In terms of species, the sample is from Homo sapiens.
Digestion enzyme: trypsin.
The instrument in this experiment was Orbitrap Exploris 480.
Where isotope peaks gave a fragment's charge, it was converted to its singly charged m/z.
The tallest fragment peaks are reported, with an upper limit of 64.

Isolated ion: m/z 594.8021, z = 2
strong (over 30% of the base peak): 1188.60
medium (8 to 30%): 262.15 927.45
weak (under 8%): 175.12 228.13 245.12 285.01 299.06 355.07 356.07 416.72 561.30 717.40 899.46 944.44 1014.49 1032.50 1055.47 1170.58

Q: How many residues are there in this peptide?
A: Number of residues: 10.

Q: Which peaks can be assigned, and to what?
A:
175.12  y1+ +R
262.15  y2+ +S
561.30  y5+ +AVE
717.40  y6+ +R
416.72  y7++ +D
228.13  b2+ +VQ
927.45  b8+
1014.49  b9+ +S
245.12  y2-NH3+
944.44  y8-NH3+
899.46  a8+
1188.60  precursor+

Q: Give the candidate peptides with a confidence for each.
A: VQEDRAVESR
ID confidence: confident, 99%

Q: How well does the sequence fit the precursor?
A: The error is +0.2 ppm relative to the theoretical m/z of 594.8020.